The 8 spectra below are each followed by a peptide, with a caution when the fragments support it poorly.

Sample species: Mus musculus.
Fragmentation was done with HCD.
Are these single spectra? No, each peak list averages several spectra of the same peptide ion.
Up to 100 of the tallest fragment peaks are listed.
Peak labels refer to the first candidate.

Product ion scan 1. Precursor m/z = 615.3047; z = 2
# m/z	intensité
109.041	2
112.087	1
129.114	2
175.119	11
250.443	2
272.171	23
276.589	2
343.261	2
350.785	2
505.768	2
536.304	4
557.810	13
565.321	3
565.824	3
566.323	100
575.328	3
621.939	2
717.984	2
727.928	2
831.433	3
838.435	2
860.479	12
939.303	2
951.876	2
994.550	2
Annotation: R-17 immonium (112.087) | R immonium (129.114) | y1 (175.119) | y2 (272.171) | y4 (565.321) | p-98^2 (566.323) | b6-98 (860.479)
Peptide: [iTRAQ4plex]-QPQS[Phospho]RHPR
Match probability: 90%
Cleavages seen: 3 of 7 | Protein match: Mitogen-activated protein kinase kinase kinase 13 (Map3k13, Q1HKZ5)

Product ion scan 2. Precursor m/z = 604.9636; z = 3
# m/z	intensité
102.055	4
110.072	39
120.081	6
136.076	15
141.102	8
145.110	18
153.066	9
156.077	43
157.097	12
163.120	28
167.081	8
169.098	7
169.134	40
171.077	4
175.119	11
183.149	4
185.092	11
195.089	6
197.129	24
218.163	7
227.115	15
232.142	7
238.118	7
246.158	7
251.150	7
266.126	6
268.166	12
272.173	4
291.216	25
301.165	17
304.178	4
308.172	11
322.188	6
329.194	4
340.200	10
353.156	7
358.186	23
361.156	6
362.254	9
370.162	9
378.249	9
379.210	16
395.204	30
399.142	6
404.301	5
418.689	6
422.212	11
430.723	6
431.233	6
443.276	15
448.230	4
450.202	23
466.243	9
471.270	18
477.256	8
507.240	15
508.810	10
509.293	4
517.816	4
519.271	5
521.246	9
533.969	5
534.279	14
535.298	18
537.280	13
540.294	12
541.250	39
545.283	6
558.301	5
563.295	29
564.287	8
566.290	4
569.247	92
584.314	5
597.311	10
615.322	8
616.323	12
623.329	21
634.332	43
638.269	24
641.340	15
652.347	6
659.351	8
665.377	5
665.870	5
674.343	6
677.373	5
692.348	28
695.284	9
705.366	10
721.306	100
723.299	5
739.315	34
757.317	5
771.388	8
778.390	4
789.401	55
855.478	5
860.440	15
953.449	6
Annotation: H immonium (110.072) | tag ion (145.110) | y1 (156.077) | y2 (227.115) | b1 (232.142) | internal AGH (266.126) | internal PVA (268.166) | b2-98 (301.165) | internal GHL (308.172) | y3-18 (322.188) | y3 (340.200) | internal SAGH (353.156) | b3-98 (358.186) | internal AGHL (379.210) | y8^2 (395.204) | b2 (399.142) | y9^2 (430.723) | b4-98 (471.270) | y4 (477.256) | y5 (534.279) | a4 (541.250) | b5-98 (558.301) | internal PSAGHL (563.295) | b4 (569.247) | b5-18 (638.269) | b6-98 (659.351) | y7-18 (674.343) | y7 (692.348) | b6-18 (739.315) | y8-18 (771.388) | y8 (789.401) | b8-98 (855.478) | y9 (860.440) | b8 (953.449)
Peptide: [iTRAQ4plex]-SS[Phospho]GLSTPVAPSAGHLAH
Match probability: 95%
Cleavages seen: 11 of 16 | Protein match: KN motif and ankyrin repeat domain-containing protein 2 (Kank2, Q8BX02)

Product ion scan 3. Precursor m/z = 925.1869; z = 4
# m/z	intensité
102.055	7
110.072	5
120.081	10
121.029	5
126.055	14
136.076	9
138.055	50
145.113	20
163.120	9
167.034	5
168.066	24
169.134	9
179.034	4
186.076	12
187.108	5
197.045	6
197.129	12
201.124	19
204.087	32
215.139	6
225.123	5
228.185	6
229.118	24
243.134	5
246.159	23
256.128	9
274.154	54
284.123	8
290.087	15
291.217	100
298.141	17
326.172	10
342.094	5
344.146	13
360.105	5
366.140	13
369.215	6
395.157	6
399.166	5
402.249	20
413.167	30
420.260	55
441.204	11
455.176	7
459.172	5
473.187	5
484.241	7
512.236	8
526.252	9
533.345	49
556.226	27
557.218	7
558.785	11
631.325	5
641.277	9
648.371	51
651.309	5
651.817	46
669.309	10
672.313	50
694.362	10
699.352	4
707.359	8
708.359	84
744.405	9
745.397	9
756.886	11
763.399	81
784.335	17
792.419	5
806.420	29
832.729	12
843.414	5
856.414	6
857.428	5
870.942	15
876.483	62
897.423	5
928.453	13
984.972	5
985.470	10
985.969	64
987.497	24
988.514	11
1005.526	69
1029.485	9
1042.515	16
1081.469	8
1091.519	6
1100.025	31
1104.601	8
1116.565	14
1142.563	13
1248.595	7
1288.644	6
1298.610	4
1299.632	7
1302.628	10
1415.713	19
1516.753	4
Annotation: E immonium (102.055) | tag ion (145.113) | internal PV-28 (169.134) | internal PV (197.129) | internal VE-28 (201.124) | internal EL-28 (215.139) | internal EL-18 (225.123) | internal VE (229.118) | internal EL (243.134) | a1 (246.159) | b1 (274.154) | y1 (291.217) | internal PVE (326.172) | internal EDD-18 (342.094) | internal VED (344.146) | internal EDD (360.105) | internal PWD (399.166) | y2-18 (402.249) | y2 (420.260) | internal PVED (441.204) | internal VEDD (459.172) | internal EDDI (473.187) | y3 (533.345) | internal PVEDD (556.226) | b7^2 (558.785) | y4 (648.371) | b9^2 (651.817) | internal PVEDDI (669.309) | b4 (672.313) | b10-18^2 (699.352) | b10^2 (708.359) | b11^2 (756.886) | y5 (763.399) | b12^2 (806.420) | internal PWDGK[iTRAQ4plex]D (843.414) | b13^2 (870.942) | y6 (876.483) | b14^2 (928.453) | b15^2 (985.969) | y7 (1005.526) | b16^2 (1042.515) | b17-17^2 (1091.519) | b17^2 (1100.025) | y8 (1104.601) | b7 (1116.565) | b20-98^2 (1248.595) | y10-98 (1288.644) | b9 (1302.628) | b10 (1415.713) | y12-98 (1516.753)
Peptide: [iTRAQ4plex]-EPWDGK[iTRAQ4plex]DGELPVEDDIDLS[Phospho]DVELDDLEK[iTRAQ4plex]
Match probability: 99%
Cleavages seen: 20 of 27 | Protein match: Protein disulfide-isomerase A6 (Pdia6, Q922R8)

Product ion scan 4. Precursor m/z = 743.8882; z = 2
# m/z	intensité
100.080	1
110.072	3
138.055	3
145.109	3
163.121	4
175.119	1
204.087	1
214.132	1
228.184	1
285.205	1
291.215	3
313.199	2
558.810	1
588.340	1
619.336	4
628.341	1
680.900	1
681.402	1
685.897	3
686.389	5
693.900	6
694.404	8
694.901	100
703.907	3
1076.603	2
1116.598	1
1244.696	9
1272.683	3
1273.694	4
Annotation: tag ion (145.109) | y1 (291.215) | b2-98 (313.199) | y9^2 (588.340) | y4 (619.336) | p-98^2 (694.901) | y8 (1076.603)
Peptide: [iTRAQ4plex]-S[Phospho]VSTLRPC[Carbamidomethyl]AK[iTRAQ4plex]
Match probability: 90%
Cleavages seen: 4 of 9 | Protein match: Protein MON2 homolog (Mon2, Q80TL7)

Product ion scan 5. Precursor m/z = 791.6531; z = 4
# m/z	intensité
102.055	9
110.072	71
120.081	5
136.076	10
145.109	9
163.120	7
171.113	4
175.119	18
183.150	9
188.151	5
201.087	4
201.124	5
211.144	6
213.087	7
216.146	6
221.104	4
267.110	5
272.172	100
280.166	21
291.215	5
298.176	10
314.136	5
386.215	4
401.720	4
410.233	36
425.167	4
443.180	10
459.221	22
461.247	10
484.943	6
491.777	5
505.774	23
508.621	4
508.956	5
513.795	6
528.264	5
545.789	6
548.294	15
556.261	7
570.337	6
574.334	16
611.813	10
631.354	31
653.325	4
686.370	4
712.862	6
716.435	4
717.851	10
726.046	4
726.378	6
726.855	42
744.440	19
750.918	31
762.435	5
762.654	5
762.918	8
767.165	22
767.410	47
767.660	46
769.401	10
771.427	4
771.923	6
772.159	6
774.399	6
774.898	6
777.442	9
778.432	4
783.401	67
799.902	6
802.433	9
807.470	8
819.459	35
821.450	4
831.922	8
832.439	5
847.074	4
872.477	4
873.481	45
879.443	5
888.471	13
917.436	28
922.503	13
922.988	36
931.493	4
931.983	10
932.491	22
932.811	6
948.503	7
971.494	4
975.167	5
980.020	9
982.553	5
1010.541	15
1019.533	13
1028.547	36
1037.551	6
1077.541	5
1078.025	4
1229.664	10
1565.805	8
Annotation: E immonium (102.055) | H immonium (110.072) | tag ion (145.109) | internal GL (171.113) | y1 (175.119) | internal LP-28 (183.150) | a1 (188.151) | internal AE (201.087) | internal LS (201.124) | internal LP (211.144) | internal PD (213.087) | b1 (216.146) | internal EH (267.110) | y2 (272.172) | internal PLS-18 (280.166) | internal PLS (298.176) | internal PDT (314.136) | b3-18 (386.215) | y8-98^2 (410.233) | internal PDTE (443.180) | y8^2 (459.221) | b4 (461.247) | b9^2 (505.774) | y11-98^2 (545.789) | internal PDTEL (556.261) | b5 (574.334) | b11^2 (611.813) | b6 (631.354) | b12-18^2 (653.325) | a7 (716.435) | b13-18^2 (717.851) | b13^2 (726.855) | b7 (744.440) | y15-98^2 (750.918) | p-98^4 (767.165) | p-98^4 iso1 (767.410) | p-98^4 iso2 (767.660) | b14-18^2 (774.399) | b14-18^2 iso1 (774.898) | b14^2 (783.401) | y15^2 (799.902) | y16-98^2 (807.470) | y8-98 (819.459) | b15^2 (831.922) | b8 (873.481) | b16^2 (888.471) | y8 (917.436) | y18-98^2 (922.503) | b17-18^2 (922.988) | b17^2 (931.983) | b17^2 iso1 (932.491) | y9-98 (948.503) | y18^2 (971.494) | y19-98^2 (980.020) | a9 (982.553) | b9 (1010.541) | y10-98 (1019.533) | y20-98^2 (1028.547) | y20^2 (1077.541) | y20^2 iso1 (1078.025) | b14 (1565.805)
Peptide: [iTRAQ4plex]-ASTGLGLEHPDTELPLSLAAEPGPARS[Phospho]PR
Match probability: 99%
Cleavages seen: 16 of 28 | Protein match: SH2B adapter protein 3 (Sh2b3, O09039)

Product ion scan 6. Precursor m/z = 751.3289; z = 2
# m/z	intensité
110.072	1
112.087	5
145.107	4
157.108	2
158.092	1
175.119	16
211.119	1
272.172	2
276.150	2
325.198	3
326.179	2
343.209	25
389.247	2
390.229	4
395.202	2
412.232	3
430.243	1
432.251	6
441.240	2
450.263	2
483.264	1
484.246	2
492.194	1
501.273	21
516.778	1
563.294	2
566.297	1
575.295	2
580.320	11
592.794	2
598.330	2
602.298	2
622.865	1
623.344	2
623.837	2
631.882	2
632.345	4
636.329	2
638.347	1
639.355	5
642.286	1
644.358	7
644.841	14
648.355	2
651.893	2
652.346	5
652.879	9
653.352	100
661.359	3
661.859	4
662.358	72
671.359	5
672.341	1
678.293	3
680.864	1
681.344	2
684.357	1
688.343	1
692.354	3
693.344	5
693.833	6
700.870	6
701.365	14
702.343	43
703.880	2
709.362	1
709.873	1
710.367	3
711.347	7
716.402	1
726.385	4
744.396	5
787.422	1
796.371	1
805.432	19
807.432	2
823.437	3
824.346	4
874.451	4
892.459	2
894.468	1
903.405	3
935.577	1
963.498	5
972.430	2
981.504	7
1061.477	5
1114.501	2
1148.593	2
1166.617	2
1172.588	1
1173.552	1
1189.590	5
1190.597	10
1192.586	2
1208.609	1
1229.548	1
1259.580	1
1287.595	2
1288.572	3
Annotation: R-17 immonium (112.087) | tag ion (145.107) | y1-18 (157.108) | y1-17 (158.092) | y1 (175.119) | b1 (276.150) | y3-18 (325.198) | y3-17 (326.179) | y3 (343.209) | y4-98 (412.232) | b2 (432.251) | y5-98 (483.264) | y4-18 (492.194) | b3-98 (501.273) | y6-98 (580.320) | b4-98 (598.330) | y6 (678.293) | p-98^2 (702.343) | b5-98 (726.385) | y8-98 (805.432) | b6-98 (823.437) | b7-98 (894.468) | y8 (903.405) | y9-98 (972.430) | b8-98 (1061.477)
Peptide: [iTRAQ4plex]-MRS[Phospho]PQPAS[Phospho]PAR
Match probability: 99%
Cleavages seen: 6 of 10

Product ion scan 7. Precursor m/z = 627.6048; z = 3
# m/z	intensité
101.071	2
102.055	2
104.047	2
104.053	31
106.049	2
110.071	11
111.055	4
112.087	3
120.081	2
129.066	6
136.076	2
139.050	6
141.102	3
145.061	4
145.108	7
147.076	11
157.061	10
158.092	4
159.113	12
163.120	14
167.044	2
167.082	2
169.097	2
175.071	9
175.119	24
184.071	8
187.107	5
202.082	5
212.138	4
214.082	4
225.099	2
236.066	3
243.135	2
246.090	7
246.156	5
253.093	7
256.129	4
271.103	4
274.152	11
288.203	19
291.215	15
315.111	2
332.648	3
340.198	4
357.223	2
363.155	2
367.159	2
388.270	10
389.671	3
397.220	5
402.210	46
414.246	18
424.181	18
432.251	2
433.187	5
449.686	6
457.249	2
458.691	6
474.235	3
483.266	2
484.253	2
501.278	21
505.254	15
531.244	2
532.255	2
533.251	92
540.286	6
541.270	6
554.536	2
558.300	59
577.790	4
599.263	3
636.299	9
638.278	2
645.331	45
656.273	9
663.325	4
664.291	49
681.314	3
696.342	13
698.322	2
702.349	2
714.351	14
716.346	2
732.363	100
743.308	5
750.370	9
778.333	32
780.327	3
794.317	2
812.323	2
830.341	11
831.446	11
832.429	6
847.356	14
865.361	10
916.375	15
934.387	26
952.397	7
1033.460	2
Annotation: Q immonium (101.071) | E immonium (102.055) | M immonium (104.053) | R-17 immonium (112.087) | internal SG (145.061) | tag ion (145.108) | internal SS-28 (147.076) | internal SS-18 (157.061) | y1-17 (158.092) | internal SV-28 (159.113) | internal SV-18 (169.097) | internal SS (175.071) | y1 (175.119) | internal NS-18 (184.071) | internal SV (187.107) | internal NS (202.082) | internal MN (246.090) | a1 (246.156) | b1 (274.152) | y2 (288.203) | y3-98 (357.223) | y7-18^2 (363.155) | b2 (402.210) | y4-98 (414.246) | y5-98 (501.278) | a3 (505.254) | b3 (533.251) | y6-98 (558.300) | a4 (636.299) | y7-98 (645.331) | y6 (656.273) | b4 (664.291) | y8-98 (732.363) | y7 (743.308) | b5 (778.333) | y8-18 (812.323) | y8 (830.341) | b6-18 (847.356) | b6 (865.361) | b7-18 (934.387) | b7 (952.397) | b8-18 (1033.460)
Peptide: [iTRAQ4plex]-EQMMNSSVSSGSGS[Phospho]LR
Match probability: 95%
Cleavages seen: 12 of 15 | Protein match: Disks large homolog 1 (Dlg1, Q811D0)

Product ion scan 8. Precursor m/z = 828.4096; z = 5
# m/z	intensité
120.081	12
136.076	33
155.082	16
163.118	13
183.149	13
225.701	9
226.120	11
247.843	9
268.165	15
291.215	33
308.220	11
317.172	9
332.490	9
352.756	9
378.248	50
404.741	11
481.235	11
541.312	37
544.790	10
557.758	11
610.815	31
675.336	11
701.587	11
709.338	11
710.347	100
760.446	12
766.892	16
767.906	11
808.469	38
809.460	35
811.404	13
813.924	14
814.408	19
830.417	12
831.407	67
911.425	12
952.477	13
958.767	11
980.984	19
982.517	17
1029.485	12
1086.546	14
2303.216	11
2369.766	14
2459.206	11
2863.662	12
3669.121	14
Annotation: Y immonium (136.076) | internal GP (155.082) | internal GPL (268.165) | y1 (291.215) | y2 (378.248) | y6^2 (404.741) | y3 (541.312) | b10^2 (710.347) | b4 (760.446) | b11^2 (766.892) | y6 (808.469) | y6 iso1 (809.460) | b12^2 (831.407) | b14^2 (952.477) | b15^2 (980.984) | y22-18 (2459.206)
Peptide: [iTRAQ4plex]-K[iTRAQ4plex]LDDQSEDEALELEGPLIMPGSGSIY[Phospho]SSPGLYSK[iTRAQ4plex]
Match probability: 55%
Lower-ranked matches: [iTRAQ4plex]-K[iTRAQ4plex]LDDQSEDEALELEGPLIMPGSGS[Phospho]IYSSPGLYSK[iTRAQ4plex] - 15%; [iTRAQ4plex]-K[iTRAQ4plex]LDDQSEDEALELEGPLIMPGS[Phospho]GSIYSSPGLYSK[iTRAQ4plex] - 10%; [iTRAQ4plex]-K[iTRAQ4plex]LDDQSEDEALELEGPLIMPGSGSIYSS[Phospho]PGLYSK[iTRAQ4plex] - 5%
These differ only in where the modification sits.
Protein match: Fermitin family homolog 2 (Fermt2, Q8CIB5)